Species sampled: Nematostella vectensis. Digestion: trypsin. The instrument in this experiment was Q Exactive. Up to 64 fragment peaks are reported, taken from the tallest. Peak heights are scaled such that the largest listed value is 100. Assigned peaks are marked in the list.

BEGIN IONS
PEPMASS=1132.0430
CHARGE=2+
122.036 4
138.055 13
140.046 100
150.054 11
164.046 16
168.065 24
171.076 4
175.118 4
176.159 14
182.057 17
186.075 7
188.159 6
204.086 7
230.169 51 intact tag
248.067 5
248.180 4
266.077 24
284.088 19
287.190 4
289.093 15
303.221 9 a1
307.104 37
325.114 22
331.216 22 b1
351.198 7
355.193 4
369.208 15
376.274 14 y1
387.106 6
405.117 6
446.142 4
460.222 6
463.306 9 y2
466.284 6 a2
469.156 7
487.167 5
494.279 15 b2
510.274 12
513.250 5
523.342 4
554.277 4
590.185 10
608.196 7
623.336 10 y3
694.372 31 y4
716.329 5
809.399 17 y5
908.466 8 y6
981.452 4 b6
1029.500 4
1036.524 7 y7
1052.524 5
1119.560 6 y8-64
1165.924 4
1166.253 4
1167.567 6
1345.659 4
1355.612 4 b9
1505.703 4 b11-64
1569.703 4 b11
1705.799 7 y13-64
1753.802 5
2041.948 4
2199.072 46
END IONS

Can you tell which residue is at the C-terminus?
K, that is, lysine.

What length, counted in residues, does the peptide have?
15 amino acid residues.

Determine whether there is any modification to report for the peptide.
Yes, this peptide has a TMT 6/10/11-plex tag on the N-terminus, carbamidomethylation on C6, oxidation on M8, carbamidomethylation on C13 and a TMT 6/10/11-plex tag on K15.

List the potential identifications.
[TMT6plex]-TYPTEC[Carbamidomethyl]VM[Oxidation]QVDAC[Carbamidomethyl]SK[TMT6plex] (secure, 99%)

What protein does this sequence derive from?
Kazal-like domain-containing protein (NEMVEDRAFT_v1g9249, A7TB37), residues 25 to 39.